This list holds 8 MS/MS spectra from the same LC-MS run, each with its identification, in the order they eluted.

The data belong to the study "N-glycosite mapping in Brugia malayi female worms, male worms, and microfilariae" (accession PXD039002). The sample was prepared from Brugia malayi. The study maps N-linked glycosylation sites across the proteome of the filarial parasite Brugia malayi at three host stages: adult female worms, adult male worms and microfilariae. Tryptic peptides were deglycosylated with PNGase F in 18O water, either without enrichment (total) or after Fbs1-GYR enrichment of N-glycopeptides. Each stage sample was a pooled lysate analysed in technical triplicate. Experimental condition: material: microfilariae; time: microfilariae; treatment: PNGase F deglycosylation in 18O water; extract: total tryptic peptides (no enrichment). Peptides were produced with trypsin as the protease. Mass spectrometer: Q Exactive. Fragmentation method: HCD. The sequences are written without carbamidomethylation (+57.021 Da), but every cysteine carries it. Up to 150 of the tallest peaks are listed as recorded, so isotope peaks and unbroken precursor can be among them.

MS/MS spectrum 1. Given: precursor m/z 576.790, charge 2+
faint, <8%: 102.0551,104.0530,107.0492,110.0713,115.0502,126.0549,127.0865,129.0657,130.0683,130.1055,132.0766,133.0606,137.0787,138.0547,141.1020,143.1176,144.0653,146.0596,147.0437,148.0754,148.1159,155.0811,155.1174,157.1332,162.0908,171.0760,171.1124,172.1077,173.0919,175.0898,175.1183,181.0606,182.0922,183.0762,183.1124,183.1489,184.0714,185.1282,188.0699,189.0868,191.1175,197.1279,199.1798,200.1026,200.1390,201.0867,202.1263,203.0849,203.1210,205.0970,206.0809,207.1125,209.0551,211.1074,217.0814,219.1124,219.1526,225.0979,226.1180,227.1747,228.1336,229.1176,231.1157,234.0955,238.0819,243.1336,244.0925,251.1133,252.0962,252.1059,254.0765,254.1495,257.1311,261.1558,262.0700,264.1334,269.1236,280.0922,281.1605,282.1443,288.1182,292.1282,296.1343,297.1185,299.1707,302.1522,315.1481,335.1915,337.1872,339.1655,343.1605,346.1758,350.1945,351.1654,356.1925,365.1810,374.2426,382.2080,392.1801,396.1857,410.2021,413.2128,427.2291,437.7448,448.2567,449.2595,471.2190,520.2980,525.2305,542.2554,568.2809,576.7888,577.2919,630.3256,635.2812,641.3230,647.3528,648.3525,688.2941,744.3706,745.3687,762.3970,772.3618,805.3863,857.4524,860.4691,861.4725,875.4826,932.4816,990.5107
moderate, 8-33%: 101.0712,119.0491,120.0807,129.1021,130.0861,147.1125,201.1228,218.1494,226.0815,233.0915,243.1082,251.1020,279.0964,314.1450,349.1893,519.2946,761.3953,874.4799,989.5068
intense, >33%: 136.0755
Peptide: YDINQAVMAK
Posterior probability: 0.99
Monoisotopic mass: 1151.5645 Da | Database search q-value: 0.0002
Interpreted peaks: {"136.0755": "immonium Y", "279.0964": "b2", "243.1082": "internal NQ", "761.3953": "y7", "251.1020": "a2", "349.1893": "y3", "218.1494": "y2", "129.1021": "y1-H2O", "147.1125": "y1", "314.1450": "internal NQA", "874.4799": "y8", "130.0861": "y1-NH3", "201.1228": "y2-NH3", "519.2946": "y5", "989.5068": "y9", "101.0712": "immonium Q", "762.3970": "y7 iso1", "448.2567": "y4", "875.4826": "y8 iso1", "137.0787": "immonium Y iso1", "647.3528": "y6", "413.2128": "internal NQAV", "104.0530": "immonium M", "990.5107": "y9 iso1", "228.1336": "internal IN", "200.1390": "y2-H2O", "299.1707": "internal QAV", "200.1026": "internal QA", "143.1176": "internal AV-CO", "171.1124": "internal AV", "744.3706": "y7-NH3", "356.1925": "internal INQ", "630.3256": "y6-NH3", "229.1176": "internal DI", "302.1522": "internal AVM", "392.1801": "b3", "175.0898": "internal MA-CO", "576.7888": "precursor^2", "520.2980": "y5 iso1", "203.1210": "internal VM-CO", "427.2291": "internal INQA", "231.1157": "internal VM", "437.7448": "y8^2", "350.1945": "y3 iso1", "648.3525": "y6 iso1", "219.1526": "y2 iso1", "471.2190": "internal DINQ", "343.1605": "internal DIN", "315.1481": "internal NQA iso1", "252.1059": "a2 iso1", "449.2595": "y4 iso1", "745.3687": "y7-NH3 iso1", "202.1263": "y2-NH3 iso1", "688.2941": "b6-NH3", "130.1055": "y1-H2O iso1", "857.4524": "y8-NH3", "172.1077": "internal QA-CO", "148.1159": "y1 iso1", "203.0849": "internal MA"}

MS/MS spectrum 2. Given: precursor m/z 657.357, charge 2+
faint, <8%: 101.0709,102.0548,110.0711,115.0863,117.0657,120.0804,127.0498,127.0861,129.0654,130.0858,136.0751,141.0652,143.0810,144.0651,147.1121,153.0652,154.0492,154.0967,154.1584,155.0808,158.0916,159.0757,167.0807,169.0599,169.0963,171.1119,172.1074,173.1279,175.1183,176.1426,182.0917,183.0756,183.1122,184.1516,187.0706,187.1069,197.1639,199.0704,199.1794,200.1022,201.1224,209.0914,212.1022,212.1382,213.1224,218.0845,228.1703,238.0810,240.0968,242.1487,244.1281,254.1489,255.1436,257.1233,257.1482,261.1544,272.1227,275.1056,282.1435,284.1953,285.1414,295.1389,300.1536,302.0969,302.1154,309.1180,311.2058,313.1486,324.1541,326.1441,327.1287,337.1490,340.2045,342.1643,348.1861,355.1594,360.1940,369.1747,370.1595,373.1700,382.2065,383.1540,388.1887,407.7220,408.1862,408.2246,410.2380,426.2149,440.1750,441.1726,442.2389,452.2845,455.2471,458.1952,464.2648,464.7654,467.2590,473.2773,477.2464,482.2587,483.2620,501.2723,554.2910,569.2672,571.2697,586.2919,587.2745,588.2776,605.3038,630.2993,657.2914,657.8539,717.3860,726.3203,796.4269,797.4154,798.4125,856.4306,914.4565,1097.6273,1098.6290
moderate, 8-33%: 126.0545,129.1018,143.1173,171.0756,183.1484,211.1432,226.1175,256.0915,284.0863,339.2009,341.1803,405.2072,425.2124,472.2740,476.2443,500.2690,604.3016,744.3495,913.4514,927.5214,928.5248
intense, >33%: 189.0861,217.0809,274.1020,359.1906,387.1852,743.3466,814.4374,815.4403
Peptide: SEGIIPIQAGSNK
Posterior probability: 0.99
Monoisotopic mass: 1312.6987 Da | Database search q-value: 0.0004
Interpreted peaks: {"814.4374": "y8", "274.1020": "b3", "217.0809": "b2", "815.4403": "y8 iso1", "359.1906": "a4", "387.1852": "b4", "189.0861": "a2", "927.5214": "y9", "143.1173": "internal GI-CO", "183.1484": "internal IP-CO", "129.1018": "y1-H2O", "339.2009": "internal PIQ", "928.5248": "y9 iso1", "476.2443": "y5", "405.2072": "y4", "211.1432": "internal IP", "256.0915": "b3-H2O", "500.2690": "b5", "472.2740": "a5", "604.3016": "y6", "587.2745": "y6-NH3", "1097.6273": "y11", "369.1747": "b4-H2O", "101.0709": "immonium Q", "275.1056": "b3 iso1", "482.2587": "b5-H2O", "171.1119": "internal GI", "407.7220": "y8^2", "261.1544": "y2", "147.1121": "y1", "169.0599": "internal EG-H2O", "187.0706": "internal EG", "388.1887": "b4 iso1", "102.0548": "immonium E", "348.1861": "y3", "410.2380": "internal PIQA", "1098.6290": "y11 iso1", "244.1281": "y2-NH3", "586.2919": "y6-H2O", "360.1940": "a4 iso1", "200.1022": "internal QA", "218.0845": "b2 iso1", "242.1487": "internal IQ", "797.4154": "y8-NH3", "130.0858": "y1-NH3", "796.4269": "y8-H2O", "129.0654": "internal AG", "717.3860": "y7", "284.1953": "internal GII", "464.2648": "y9^2", "501.2723": "b5 iso1", "477.2464": "y5 iso1", "408.2246": "y8^2 iso1", "172.1074": "internal QA-CO", "300.1536": "internal EGI", "199.0704": "b2-H2O", "588.2776": "y6-NH3 iso1", "340.2045": "internal PIQ iso1", "473.2773": "a5 iso1", "464.7654": "y9^2 iso1", "605.3038": "y6 iso1", "798.4125": "y8-NH3 iso1", "184.1516": "internal IP-CO iso1", "282.1435": "internal EGI-H2O", "554.2910": "internal PIQAGS", "257.1233": "internal QAG", "483.2620": "b5-H2O iso1", "159.0757": "internal EG-CO", "467.2590": "internal PIQAG", "452.2845": "internal IPIQ"}

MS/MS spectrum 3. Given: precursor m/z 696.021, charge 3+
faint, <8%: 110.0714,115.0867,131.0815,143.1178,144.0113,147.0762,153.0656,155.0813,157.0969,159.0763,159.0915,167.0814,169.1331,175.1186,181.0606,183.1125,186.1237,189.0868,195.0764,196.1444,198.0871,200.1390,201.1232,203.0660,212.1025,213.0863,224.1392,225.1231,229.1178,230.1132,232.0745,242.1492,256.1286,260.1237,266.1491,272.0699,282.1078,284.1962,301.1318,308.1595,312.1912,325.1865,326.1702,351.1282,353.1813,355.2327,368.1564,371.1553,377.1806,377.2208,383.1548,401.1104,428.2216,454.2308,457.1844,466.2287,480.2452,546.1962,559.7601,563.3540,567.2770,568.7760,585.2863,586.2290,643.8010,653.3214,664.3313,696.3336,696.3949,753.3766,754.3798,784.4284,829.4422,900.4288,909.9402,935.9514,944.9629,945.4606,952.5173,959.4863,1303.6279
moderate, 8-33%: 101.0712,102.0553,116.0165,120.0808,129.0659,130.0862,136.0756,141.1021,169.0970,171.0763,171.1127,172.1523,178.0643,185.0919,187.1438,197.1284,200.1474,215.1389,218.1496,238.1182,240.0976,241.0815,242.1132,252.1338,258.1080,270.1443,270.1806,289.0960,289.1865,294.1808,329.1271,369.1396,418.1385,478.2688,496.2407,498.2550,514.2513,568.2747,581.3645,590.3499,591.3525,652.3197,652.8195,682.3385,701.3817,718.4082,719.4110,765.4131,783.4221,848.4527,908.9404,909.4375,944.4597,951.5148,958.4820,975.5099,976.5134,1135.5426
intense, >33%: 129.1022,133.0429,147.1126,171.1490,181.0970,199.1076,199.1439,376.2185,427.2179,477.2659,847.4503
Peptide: VVAPTIDSPACQEQLTSAAK
Posterior probability: 0.99
Monoisotopic mass: 2085.0412 Da | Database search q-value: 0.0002
Interpreted peaks: {"171.1490": "a2", "199.1439": "b2", "133.0429": "immonium C(cam)", "477.2659": "y5", "427.2179": "internal PTID", "181.0970": "internal PT-H2O", "199.1076": "internal PT", "129.1022": "y1-H2O", "376.2185": "y4", "847.4503": "y8", "147.1126": "y1", "718.4082": "y7", "218.1496": "y2", "590.3499": "y6", "169.0970": "internal AP", "141.1021": "internal AP-CO", "130.0862": "y1-NH3", "171.1127": "internal VA", "270.1806": "b3", "240.0976": "internal QE-H2O", "101.0712": "immonium Q", "975.5099": "y9", "289.0960": "internal CQ", "652.3197": "y12^2", "258.1080": "internal QE", "294.1808": "internal PTI-H2O", "289.1865": "y3", "187.1438": "internal TI-CO", "848.4527": "y8 iso1", "514.2513": "internal PTIDS", "252.1338": "internal APT-H2O", "197.1284": "internal TI-H2O", "568.2747": "y10^2", "171.0763": "internal TS-H2O", "652.8195": "y12^2 iso1", "270.1443": "internal APT", "329.1271": "internal PAC", "701.3817": "y7-NH3", "242.1132": "internal TSA-H2O", "478.2688": "y5 iso1", "783.4221": "b8", "1135.5426": "y10", "215.1389": "internal TI", "909.4375": "y17^2 iso1", "908.9404": "y17^2", "719.4110": "y7 iso1", "238.1182": "internal SPA-H2O", "591.3525": "y6 iso1", "958.4820": "y9-NH3", "944.4597": "y18^2", "765.4131": "b8-H2O", "185.0919": "internal SP", "951.5148": "b10", "581.3645": "b6", "102.0553": "immonium E", "976.5134": "y9 iso1", "172.1523": "a2 iso1", "200.1474": "b2 iso1", "418.1385": "internal CQE", "167.0814": "internal SP-H2O", "428.2216": "internal PTID iso1", "944.9629": "y18^2 iso1", "230.1132": "internal SAA", "260.1237": "internal TSA", "312.1912": "internal PTI", "212.1025": "internal SAA-H2O", "200.1390": "y2-H2O", "559.7601": "y10-NH3^2", "201.1232": "y2-NH3", "256.1286": "internal SPA", "377.2208": "y4 iso1", "157.0969": "internal SP-CO", "909.9402": "y17^2 iso2", "457.1844": "internal PACQ", "242.1492": "internal QL", "586.2290": "internal PACQE", "203.0660": "internal DS", "959.4863": "y9-NH3 iso1", "568.7760": "y10^2 iso1", "371.1553": "internal DSPA", "900.4288": "y17-NH3^2", "952.5173": "b10 iso1", "159.0763": "internal SA", "229.1178": "internal ID", "143.1178": "internal VA-CO", "653.3214": "y12^2 iso2", "563.3540": "b6-H2O", "945.4606": "y18^2 iso2", "935.9514": "y18-NH3^2", "784.4284": "b8 iso1", "643.8010": "y12-NH3^2", "189.0868": "internal TS", "546.1962": "internal CQEQ", "1303.6279": "y12", "829.4422": "y8-H2O", "131.0815": "internal SA-CO", "232.0745": "internal AC"}

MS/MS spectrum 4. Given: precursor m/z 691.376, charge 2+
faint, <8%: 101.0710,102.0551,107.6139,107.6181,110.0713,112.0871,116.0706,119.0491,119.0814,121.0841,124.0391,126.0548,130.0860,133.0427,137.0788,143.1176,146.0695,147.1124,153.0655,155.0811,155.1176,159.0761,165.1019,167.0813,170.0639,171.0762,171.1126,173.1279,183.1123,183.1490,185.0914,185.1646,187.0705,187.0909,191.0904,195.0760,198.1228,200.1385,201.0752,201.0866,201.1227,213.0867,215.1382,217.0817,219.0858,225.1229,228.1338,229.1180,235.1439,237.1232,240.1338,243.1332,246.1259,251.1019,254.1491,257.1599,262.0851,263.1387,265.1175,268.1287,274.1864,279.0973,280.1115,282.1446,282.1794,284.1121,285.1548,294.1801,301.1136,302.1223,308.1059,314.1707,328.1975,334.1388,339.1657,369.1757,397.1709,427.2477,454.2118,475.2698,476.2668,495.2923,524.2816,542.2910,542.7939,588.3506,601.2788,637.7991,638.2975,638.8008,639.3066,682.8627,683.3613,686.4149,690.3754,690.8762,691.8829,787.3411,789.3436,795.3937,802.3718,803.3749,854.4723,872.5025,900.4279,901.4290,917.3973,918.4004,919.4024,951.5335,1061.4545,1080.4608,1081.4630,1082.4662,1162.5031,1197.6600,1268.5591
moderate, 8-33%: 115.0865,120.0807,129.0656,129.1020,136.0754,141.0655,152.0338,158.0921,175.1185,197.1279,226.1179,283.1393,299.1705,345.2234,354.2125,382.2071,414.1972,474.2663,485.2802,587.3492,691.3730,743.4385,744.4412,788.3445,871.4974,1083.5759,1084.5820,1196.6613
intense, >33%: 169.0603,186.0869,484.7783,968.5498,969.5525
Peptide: GQLDPQGVIEAVR
Posterior probability: 0.99
Monoisotopic mass: 1380.7361 Da | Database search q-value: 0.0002
Interpreted peaks: {"968.5498": "y9", "186.0869": "b2", "169.0603": "b2-NH3", "969.5525": "y9 iso1", "484.7783": "y9^2", "743.4385": "y7", "175.1185": "y1", "226.1179": "internal PQ", "587.3492": "y5", "283.1393": "internal PQG", "1083.5759": "y10", "485.2802": "y9^2 iso1", "345.2234": "y3", "414.1972": "b4", "299.1705": "b3", "158.0921": "a2", "744.4412": "y7 iso1", "871.4974": "y8", "382.2071": "internal PQGV", "474.2663": "y4", "1084.5820": "y10 iso1", "1196.6613": "y11", "691.3730": "precursor^2", "397.1709": "b4-NH3", "201.1227": "internal LD-CO", "1197.6600": "y11 iso1", "101.0710": "immonium Q", "243.1332": "internal IE", "143.1176": "internal AV-CO", "257.1599": "y2-NH3", "185.0914": "internal DP-CO", "588.3506": "y5 iso1", "542.2910": "y10^2", "285.1548": "internal QGV", "686.4149": "y6", "198.1228": "internal PQ-CO", "102.0551": "immonium E", "854.4723": "y8-NH3", "171.1126": "internal AV", "872.5025": "y8 iso1", "639.3066": "b6", "795.3937": "b8", "274.1864": "y2", "187.0909": "b2 iso1", "476.2668": "y9-NH3^2", "215.1382": "internal IE-CO", "282.1446": "b3-NH3", "682.8627": "precursor-NH3^2", "683.3613": "precursor-NH3^2 iso1", "314.1707": "internal IEA", "328.1975": "y3-NH3", "201.0866": "internal EA", "170.0639": "b2-NH3 iso1", "427.2477": "y8-H2O^2", "225.1229": "internal IE-H2O", "213.0867": "internal DP", "229.1180": "internal LD", "495.2923": "internal PQGVI", "542.7939": "y10^2 iso1", "112.0871": "immonium R-NH3", "475.2698": "y4 iso1"}

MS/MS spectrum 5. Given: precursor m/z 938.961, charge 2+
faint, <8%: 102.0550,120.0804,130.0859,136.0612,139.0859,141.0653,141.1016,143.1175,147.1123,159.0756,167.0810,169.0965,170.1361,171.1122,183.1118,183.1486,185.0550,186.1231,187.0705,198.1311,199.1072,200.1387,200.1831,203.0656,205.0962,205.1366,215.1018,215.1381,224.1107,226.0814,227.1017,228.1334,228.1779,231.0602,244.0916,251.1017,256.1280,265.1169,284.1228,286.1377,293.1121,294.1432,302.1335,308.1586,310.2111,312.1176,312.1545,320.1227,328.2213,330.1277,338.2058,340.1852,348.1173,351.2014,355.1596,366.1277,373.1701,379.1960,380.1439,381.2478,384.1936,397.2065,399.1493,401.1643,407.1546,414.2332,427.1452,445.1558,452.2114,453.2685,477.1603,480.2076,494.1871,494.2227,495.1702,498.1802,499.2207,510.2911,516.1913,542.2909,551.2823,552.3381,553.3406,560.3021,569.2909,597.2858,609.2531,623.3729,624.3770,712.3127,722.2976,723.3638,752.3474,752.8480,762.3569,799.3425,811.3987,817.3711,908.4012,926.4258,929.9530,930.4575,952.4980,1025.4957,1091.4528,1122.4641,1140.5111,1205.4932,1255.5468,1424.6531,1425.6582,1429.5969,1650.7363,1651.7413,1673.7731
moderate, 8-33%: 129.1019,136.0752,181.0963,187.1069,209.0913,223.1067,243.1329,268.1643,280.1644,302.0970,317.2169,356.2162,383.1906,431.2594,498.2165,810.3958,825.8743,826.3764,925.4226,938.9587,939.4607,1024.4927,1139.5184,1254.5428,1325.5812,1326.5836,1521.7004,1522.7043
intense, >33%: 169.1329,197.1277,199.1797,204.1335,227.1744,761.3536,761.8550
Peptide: ILEPVADDVDSYENIGK
Posterior probability: 0.99
Monoisotopic mass: 1875.9102 Da | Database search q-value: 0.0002
Interpreted peaks: {"761.3536": "y14^2", "199.1797": "a2", "169.1329": "internal PV-CO", "761.8550": "y14^2 iso1", "227.1744": "b2", "204.1335": "y2", "197.1277": "internal PV", "939.4607": "precursor^2 iso1", "1521.7004": "y14", "938.9587": "precursor^2", "136.0752": "immonium Y", "1325.5812": "y12", "1522.7043": "y14 iso1", "925.4226": "y8", "1254.5428": "y11", "356.2162": "b3", "383.1906": "internal PVAD", "129.1019": "y1-H2O", "825.8743": "y15^2", "810.3958": "y7", "826.3764": "y15^2 iso1", "1326.5836": "y12 iso1", "302.0970": "internal ADD", "268.1643": "internal PVA", "431.2594": "y4", "498.2165": "internal PVADD", "223.1067": "internal SY-CO", "1139.5184": "y10", "187.1069": "y2-NH3", "317.2169": "y3", "1024.4927": "y9", "243.1329": "internal LE", "209.0913": "internal EP-H2O", "1255.5468": "y11 iso1", "147.1123": "y1", "348.1173": "internal DSY-H2O", "560.3021": "y5", "186.1231": "y2-H2O", "130.0859": "y1-NH3", "200.1387": "internal NI-CO", "293.1121": "internal YE", "171.1122": "internal VA", "187.0705": "internal AD", "926.4258": "y8 iso1", "215.1018": "internal DV", "251.1017": "internal SY", "330.1277": "internal DDV", "244.0916": "internal EN", "226.0814": "internal EN-H2O", "723.3638": "y6", "401.1643": "internal VADD", "102.0550": "immonium E", "200.1831": "a2 iso1", "623.3729": "b6", "199.1072": "internal EP-CO", "227.1017": "internal EP", "228.1779": "b2 iso1", "203.0656": "internal DS", "265.1169": "internal YE-CO", "407.1546": "internal YEN", "170.1361": "internal PV-CO iso1", "228.1334": "internal NI", "1424.6531": "y13", "284.1228": "internal VDS-H2O", "414.2332": "y4-NH3", "231.0602": "internal DD", "552.3381": "b5", "811.3987": "y7 iso1", "286.1377": "internal VAD", "1025.4957": "y9 iso1", "143.1175": "internal VA-CO", "930.4575": "precursor-H2O^2 iso1", "929.9530": "precursor-H2O^2", "215.1381": "internal LE-CO", "762.3569": "y14^2 iso2", "1425.6582": "y13 iso1", "597.2858": "internal PVADDV", "185.0550": "internal DS-H2O", "495.1702": "internal DSYE", "1651.7413": "y15 iso1", "499.2207": "internal PVADD iso1", "1650.7363": "y15", "159.0756": "internal AD-CO", "952.4980": "b9", "302.1335": "internal VDS", "752.8480": "y14-NH3^2", "542.2909": "y5-H2O", "553.3406": "b5 iso1", "380.1439": "internal SYE", "328.2213": "a3", "338.2058": "b3-H2O", "205.1366": "y2 iso1", "384.1936": "internal PVAD iso1", "198.1311": "internal PV iso1", "453.2685": "b4", "445.1558": "internal DDVD", "908.4012": "y8-NH3", "1673.7731": "b15", "366.1277": "internal DSY", "494.1871": "internal SYEN", "397.2065": "internal EPVA", "624.3770": "b6 iso1", "340.1852": "internal LEP", "752.3474": "y14-H2O^2", "224.1107": "internal SY-CO iso1"}

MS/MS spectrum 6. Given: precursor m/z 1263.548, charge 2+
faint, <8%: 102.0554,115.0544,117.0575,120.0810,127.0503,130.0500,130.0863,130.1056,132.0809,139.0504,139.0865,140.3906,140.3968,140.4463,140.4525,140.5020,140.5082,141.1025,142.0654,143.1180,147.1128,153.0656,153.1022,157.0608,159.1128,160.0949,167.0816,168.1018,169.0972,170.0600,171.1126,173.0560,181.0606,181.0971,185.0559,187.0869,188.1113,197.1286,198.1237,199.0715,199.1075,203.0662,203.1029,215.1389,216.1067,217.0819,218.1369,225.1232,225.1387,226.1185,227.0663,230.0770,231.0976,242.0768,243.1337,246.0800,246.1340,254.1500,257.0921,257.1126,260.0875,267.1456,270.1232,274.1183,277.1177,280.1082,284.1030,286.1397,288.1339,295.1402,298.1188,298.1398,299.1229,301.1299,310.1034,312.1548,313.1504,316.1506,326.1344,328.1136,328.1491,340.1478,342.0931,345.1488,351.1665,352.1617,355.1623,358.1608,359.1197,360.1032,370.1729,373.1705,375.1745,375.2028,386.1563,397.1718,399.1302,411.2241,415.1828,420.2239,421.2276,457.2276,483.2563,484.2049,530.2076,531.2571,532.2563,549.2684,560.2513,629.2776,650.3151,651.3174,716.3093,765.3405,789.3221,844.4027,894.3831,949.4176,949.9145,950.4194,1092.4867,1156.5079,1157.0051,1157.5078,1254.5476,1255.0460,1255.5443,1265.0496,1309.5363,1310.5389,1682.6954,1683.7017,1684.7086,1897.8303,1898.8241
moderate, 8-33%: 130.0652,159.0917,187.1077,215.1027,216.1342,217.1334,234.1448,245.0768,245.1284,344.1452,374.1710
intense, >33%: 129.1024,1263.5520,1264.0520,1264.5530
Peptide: VDELGDSKPFEWNDEDTEWSK
Posterior probability: 0.99
Monoisotopic mass: 2525.0870 Da | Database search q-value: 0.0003
Interpreted peaks: {"1264.0520": "precursor^2 iso1", "1264.5530": "precursor^2 iso2", "1263.5520": "precursor^2", "129.1024": "y1-H2O", "159.0917": "immonium W", "215.1027": "b2", "344.1452": "b3", "234.1448": "y2", "216.1342": "y2-H2O", "187.1077": "a2", "374.1710": "internal PFE", "420.2239": "y3", "102.0554": "immonium E", "147.1128": "y1", "130.0863": "y1-NH3", "1682.6954": "y13", "1683.7017": "y13 iso1", "650.3151": "y5", "286.1397": "internal LGD", "120.0810": "immonium F", "358.1608": "internal DEL", "1255.0460": "precursor-NH3^2", "1265.0496": "precursor^2 iso3", "1157.0051": "y19^2 iso1", "949.9145": "y15^2 iso1", "629.2776": "b6", "160.0949": "immonium W iso1", "260.0875": "internal GDS", "949.4176": "y15^2", "894.3831": "y7", "1255.5443": "precursor-NH3^2 iso1", "345.1488": "b3 iso1", "216.1067": "b2 iso1", "316.1506": "a3", "373.1705": "internal LGDS", "375.1745": "internal PFE iso1", "1684.7086": "y13 iso2", "765.3405": "y6", "1254.5476": "precursor-H2O^2", "415.1828": "internal DELG", "421.2276": "y3 iso1", "1156.5079": "y19^2", "340.1478": "internal DEL-H2O", "844.4027": "b8", "1898.8241": "y15 iso1", "1309.5363": "y10", "651.3174": "y5 iso1", "549.2684": "y4", "326.1344": "b3-H2O", "360.1032": "internal DED", "531.2571": "y4-H2O", "716.3093": "b7", "342.0931": "internal DED-H2O", "1897.8303": "y15", "359.1197": "internal NDE", "457.2276": "b4", "560.2513": "internal PFEW", "242.0768": "internal GDS-H2O", "950.4194": "y15^2 iso2", "1310.5389": "y10 iso1", "1157.5078": "y19^2 iso2", "188.1113": "a2 iso1", "789.3221": "internal PFEWND"}

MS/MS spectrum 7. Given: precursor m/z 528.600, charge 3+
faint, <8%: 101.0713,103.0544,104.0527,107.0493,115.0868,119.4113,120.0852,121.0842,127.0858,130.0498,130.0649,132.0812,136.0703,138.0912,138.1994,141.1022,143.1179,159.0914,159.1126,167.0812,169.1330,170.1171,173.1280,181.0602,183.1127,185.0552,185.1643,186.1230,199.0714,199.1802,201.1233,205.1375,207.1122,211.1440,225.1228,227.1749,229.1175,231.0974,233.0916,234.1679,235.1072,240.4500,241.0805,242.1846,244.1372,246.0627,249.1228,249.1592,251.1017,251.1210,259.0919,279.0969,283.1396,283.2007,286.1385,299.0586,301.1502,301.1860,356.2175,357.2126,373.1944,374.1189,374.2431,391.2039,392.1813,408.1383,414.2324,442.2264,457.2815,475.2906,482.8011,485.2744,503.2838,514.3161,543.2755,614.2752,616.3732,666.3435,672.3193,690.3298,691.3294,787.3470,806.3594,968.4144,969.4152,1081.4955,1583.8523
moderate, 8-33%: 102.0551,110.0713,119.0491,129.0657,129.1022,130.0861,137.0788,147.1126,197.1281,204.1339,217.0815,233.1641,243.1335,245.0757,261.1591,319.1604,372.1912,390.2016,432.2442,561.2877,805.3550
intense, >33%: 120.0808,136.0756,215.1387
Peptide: EIFLLYDEELDGK
Posterior probability: 0.99
Monoisotopic mass: 1582.7767 Da | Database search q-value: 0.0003
Interpreted peaks: {"136.0756": "immonium Y", "120.0808": "immonium F", "215.1387": "a2", "204.1339": "y2", "129.1022": "y1-H2O", "243.1335": "b2", "319.1604": "y3", "233.1641": "internal IF-CO", "102.0551": "a1", "147.1126": "y1", "390.2016": "b3", "372.1912": "b3-H2O", "130.0861": "y1-NH3", "217.0815": "internal DE-CO", "261.1591": "internal IF", "432.2442": "y4", "805.3550": "y7", "245.0757": "internal DE", "561.2877": "y5", "137.0788": "immonium Y iso1", "690.3298": "y6", "225.1228": "b2-H2O", "503.2838": "b4", "301.1502": "y3-H2O", "968.4144": "y8", "485.2744": "b4-H2O", "199.1802": "internal LL-CO", "121.0842": "immonium F iso1", "279.0969": "internal YD", "251.1017": "internal YD-CO", "374.1189": "internal DEE", "205.1375": "y2 iso1", "244.1372": "b2 iso1", "806.3594": "y7 iso1", "672.3193": "y6-H2O", "391.2039": "b3 iso1", "229.1175": "internal LD", "392.1813": "internal LYD", "1081.4955": "y9", "373.1944": "b3-H2O iso1", "543.2755": "y5-H2O", "286.1385": "internal LDG", "227.1749": "internal LL", "201.1233": "internal LD-CO", "259.0919": "internal EE", "969.4152": "y8 iso1", "186.1230": "y2-H2O", "691.3294": "y6 iso1", "616.3732": "b5", "231.0974": "internal EE-CO", "414.2324": "y4-H2O", "374.2431": "internal IFL", "475.2906": "a4", "234.1679": "internal IF-CO iso1", "241.0805": "internal EE-H2O", "787.3470": "y7-H2O", "408.1383": "internal YDE"}

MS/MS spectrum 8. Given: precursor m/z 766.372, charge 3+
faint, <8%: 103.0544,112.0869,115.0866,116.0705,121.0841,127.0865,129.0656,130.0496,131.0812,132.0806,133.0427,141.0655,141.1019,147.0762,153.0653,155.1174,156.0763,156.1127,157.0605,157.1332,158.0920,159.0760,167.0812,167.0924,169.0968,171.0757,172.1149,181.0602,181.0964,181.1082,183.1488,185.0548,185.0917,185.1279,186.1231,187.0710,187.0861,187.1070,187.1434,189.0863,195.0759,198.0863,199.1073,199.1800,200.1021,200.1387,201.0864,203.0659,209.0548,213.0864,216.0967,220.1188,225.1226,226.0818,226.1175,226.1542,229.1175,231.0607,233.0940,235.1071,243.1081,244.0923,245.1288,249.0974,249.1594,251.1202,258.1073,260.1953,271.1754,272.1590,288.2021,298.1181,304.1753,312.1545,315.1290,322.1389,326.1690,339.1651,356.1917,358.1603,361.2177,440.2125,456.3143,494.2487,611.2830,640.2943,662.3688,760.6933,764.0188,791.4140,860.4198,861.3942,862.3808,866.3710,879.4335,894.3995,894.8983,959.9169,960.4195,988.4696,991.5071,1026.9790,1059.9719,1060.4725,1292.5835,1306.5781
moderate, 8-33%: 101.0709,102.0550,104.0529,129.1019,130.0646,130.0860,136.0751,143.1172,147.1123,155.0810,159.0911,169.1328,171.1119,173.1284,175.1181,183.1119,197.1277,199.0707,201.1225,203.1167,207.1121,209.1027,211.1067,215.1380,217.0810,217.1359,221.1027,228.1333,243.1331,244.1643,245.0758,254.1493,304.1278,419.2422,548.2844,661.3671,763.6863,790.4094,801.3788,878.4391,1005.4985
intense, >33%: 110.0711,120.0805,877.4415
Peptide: INQWQHAIDDAQSELEMLR
Posterior probability: 0.99
Monoisotopic mass: 2296.0906 Da | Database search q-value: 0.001
Interpreted peaks: {"110.0711": "immonium H", "877.4415": "y7", "101.0709": "immonium Q", "175.1181": "y1", "661.3671": "y5", "159.0911": "immonium W", "228.1333": "b2", "878.4391": "y7 iso1", "102.0550": "immonium E", "548.2844": "y4", "419.2422": "y3", "790.4094": "y6", "1005.4985": "y8", "211.1067": "b2-NH3", "104.0529": "immonium M", "158.0920": "y1-NH3", "356.1917": "b3", "988.4696": "y8-NH3", "288.2021": "y2", "339.1651": "b3-NH3", "1306.5781": "y11", "611.2830": "b10^2", "200.1387": "a2", "315.1290": "internal DAQ", "494.2487": "y8-H2O^2", "271.1754": "y2-NH3", "662.3688": "y5 iso1", "991.5071": "b8", "791.4140": "y6 iso1", "112.0869": "immonium R-NH3", "1026.9790": "y17-NH3^2", "860.4198": "b7-H2O", "760.6933": "precursor-NH3^3", "861.3942": "b7-NH3"}